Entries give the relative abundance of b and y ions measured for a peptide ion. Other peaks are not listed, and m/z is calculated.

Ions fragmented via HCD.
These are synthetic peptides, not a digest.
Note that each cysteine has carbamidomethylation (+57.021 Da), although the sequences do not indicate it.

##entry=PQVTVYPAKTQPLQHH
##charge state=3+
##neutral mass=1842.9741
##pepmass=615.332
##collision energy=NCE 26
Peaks
Ion at 156.077, int. 86 y1
Ion at 226.119, int. 100 b2
Ion at 293.136, int. 9 y2
Ion at 325.187, int. 45 b3
Ion at 426.235, int. 18 b4
Ion at 494.770, int. 5 y8++
Ion at 525.303, int. 14 b5
Ion at 578.815, int. 45 y10++
Ion at 607.332, int. 9 b11++
Ion at 631.331, int. 50 y5
Ion at 660.346, int. 45 y11++
Ion at 688.366, int. 23 b6
Ion at 709.881, int. 18 y12++
Ion at 760.404, int. 59 y13++
Ion at 809.939, int. 77 y14++
Ion at 844.960, int. 18 b15++
Ion at 856.456, int. 5 b8
Ion at 860.437, int. 18 y7
Ion at 873.968, int. 14 y15++
Ion at 988.532, int. 5 y8
Ion at 1156.622, int. 14 y10
//

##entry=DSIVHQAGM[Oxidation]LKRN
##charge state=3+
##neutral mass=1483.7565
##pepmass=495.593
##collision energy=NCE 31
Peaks
Ion at 133.061, int. 19 y1
Ion at 203.066, int. 18 b2
Ion at 265.674, int. 3 y4++
Ion at 289.162, int. 6 y2
Ion at 316.150, int. 20 b3
Ion at 367.703, int. 4 y6++
Ion at 376.190, int. 2 b7++
Ion at 403.221, int. 7 y7++
Ion at 415.219, int. 3 b4
Ion at 417.257, int. 7 y3
Ion at 467.250, int. 20 y8++
Ion at 530.341, int. 8 y4
Ion at 535.780, int. 100 y9++
Ion at 552.278, int. 6 b5
Ion at 585.314, int. 68 y10++
Ion at 641.856, int. 21 y11++
Ion at 677.376, int. 4 y5
Ion at 685.372, int. 4 y12++
Ion at 734.398, int. 8 y6
Ion at 805.435, int. 10 y7
Ion at 808.395, int. 3 b8
Ion at 933.493, int. 9 y8
//

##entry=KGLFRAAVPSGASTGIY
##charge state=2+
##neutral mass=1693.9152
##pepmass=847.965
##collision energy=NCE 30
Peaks
Ion at 182.081, int. 10 y1
Ion at 186.124, int. 1 b2
Ion at 295.165, int. 11 y2
Ion at 299.208, int. 1 b3
Ion at 352.187, int. 2 y3
Ion at 422.264, int. 2 b8++
Ion at 453.234, int. 4 y4
Ion at 470.790, int. 2 b9++
Ion at 514.306, int. 2 b10++
Ion at 542.817, int. 6 b11++
Ion at 578.335, int. 27 b12++
Ion at 602.377, int. 4 b5
Ion at 621.851, int. 23 b13++
Ion at 672.375, int. 19 b14++
Ion at 673.414, int. 2 b6
Ion at 700.886, int. 94 b15++
Ion at 744.452, int. 14 b7
Ion at 757.428, int. 53 b16++
Ion at 843.520, int. 100 b8
Ion at 852.410, int. 36 y9
Ion at 940.573, int. 3 b9
Ion at 951.478, int. 2 y10
Ion at 1027.605, int. 5 b10
Ion at 1084.626, int. 6 b11
Ion at 1155.663, int. 17 b12
Ion at 1242.695, int. 7 b13
Ion at 1249.654, int. 1 y13
Ion at 1343.743, int. 3 b14
Ion at 1396.722, int. 1 y14
Ion at 1400.765, int. 17 b15
Ion at 1566.828, int. 4 y16
//

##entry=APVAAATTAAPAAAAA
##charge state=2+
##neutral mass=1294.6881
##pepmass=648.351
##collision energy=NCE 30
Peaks
Ion at 161.092, int. 26 y2
Ion at 169.097, int. 23 b2
Ion at 232.129, int. 6 y3
Ion at 268.166, int. 11 b3
Ion at 339.203, int. 8 b4
Ion at 410.240, int. 13 b5
Ion at 471.256, int. 21 y6
Ion at 481.277, int. 8 b6
Ion at 683.372, int. 6 b8
Ion at 754.409, int. 29 b9
Ion at 825.446, int. 100 b10
Ion at 993.536, int. 26 b12
Ion at 1064.573, int. 16 b13
//

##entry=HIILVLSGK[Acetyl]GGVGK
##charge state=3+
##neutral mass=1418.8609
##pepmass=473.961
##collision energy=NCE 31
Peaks
Ion at 147.113, int. 8 y1
Ion at 204.134, int. 22 y2
Ion at 251.150, int. 35 b2
Ion at 294.179, int. 7 y6++
Ion at 303.203, int. 7 y3
Ion at 322.690, int. 6 y7++
Ion at 360.224, int. 10 y4
Ion at 364.234, int. 34 b3
Ion at 366.206, int. 12 y8++
Ion at 417.246, int. 58 y5
Ion at 422.748, int. 3 y9++
Ion at 477.318, int. 81 b4
Ion at 559.340, int. 1 b11++
Ion at 576.387, int. 100 b5
Ion at 587.351, int. 18 y6
Ion at 644.373, int. 48 y7
Ion at 689.471, int. 13 b6
Ion at 731.405, int. 94 y8
Ion at 776.503, int. 2 b7
Ion at 833.524, int. 1 b8
Ion at 844.489, int. 16 y9
//

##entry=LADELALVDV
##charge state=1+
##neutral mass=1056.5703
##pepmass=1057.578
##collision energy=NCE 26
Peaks
Ion at 185.128, int. 5 b2
Ion at 300.155, int. 7 b3
Ion at 429.198, int. 35 b4
Ion at 516.303, int. 3 y5
Ion at 542.282, int. 36 b5
Ion at 613.319, int. 100 b6
Ion at 726.403, int. 84 b7
Ion at 825.472, int. 46 b8
Ion at 940.499, int. 18 b9
//